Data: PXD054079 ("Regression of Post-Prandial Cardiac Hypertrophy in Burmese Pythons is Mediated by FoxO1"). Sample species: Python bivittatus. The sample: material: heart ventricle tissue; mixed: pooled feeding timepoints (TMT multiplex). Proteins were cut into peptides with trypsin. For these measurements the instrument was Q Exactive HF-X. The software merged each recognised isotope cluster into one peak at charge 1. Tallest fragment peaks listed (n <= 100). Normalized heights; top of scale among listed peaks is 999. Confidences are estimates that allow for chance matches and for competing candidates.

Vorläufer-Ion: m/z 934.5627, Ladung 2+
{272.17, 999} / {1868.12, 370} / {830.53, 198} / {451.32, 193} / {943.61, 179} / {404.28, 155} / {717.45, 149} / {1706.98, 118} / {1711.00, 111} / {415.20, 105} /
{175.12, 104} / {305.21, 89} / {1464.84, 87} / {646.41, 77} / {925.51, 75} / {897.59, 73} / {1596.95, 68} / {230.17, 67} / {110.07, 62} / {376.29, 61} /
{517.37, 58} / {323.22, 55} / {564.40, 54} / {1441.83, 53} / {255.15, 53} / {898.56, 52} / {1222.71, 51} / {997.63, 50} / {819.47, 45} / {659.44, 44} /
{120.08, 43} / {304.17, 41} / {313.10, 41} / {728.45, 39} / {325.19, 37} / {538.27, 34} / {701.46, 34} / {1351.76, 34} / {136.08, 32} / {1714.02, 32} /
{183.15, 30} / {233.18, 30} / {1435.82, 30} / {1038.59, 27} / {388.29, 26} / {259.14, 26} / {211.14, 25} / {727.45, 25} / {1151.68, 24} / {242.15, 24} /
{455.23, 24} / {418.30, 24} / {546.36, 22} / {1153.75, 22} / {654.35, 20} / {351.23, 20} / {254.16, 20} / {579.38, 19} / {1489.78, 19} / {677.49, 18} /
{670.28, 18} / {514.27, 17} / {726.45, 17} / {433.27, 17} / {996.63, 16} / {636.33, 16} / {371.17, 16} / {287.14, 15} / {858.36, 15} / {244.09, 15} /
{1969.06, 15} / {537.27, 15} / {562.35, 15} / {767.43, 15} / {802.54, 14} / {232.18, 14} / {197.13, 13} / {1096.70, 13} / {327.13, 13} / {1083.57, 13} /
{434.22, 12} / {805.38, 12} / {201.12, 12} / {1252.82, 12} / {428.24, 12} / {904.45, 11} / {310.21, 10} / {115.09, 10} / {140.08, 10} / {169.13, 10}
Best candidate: [TMTpro]-VLEAILPLVQTDPR
Probability: 99%
Theoretical neutral mass: 1867.1103 Da | Intensity explained: 59% | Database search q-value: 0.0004 | Source protein: CRK SH3-binding GNRP (RAPGEF1, A0A9F5N256) | Species: Python bivittatus | Stretches of unproven order: P7-L8, Q10-D12
Explained peaks: {"y1": 175.12, "LP-CO internal": 183.15, "LP internal": 211.14, "y2-H2O": 254.16, "y2-NH3": 255.15, "y2": 272.17, "cleaved tag": 305.21, "PLV internal": 310.21, "a1": 376.29, "b1": 404.28, "b2": 517.37, "b3": 646.41, "PLVQTD internal": 654.35, "b4": 717.45, "a5": 802.54, "b5": 830.53, "y8": 925.51, "b6": 943.61, "y9": 1038.59, "y10": 1151.68, "b8": 1153.75, "y11": 1222.71, "b9": 1252.82, "y12": 1351.76, "y13": 1464.84, "b12": 1596.95, "parent": 1868.12}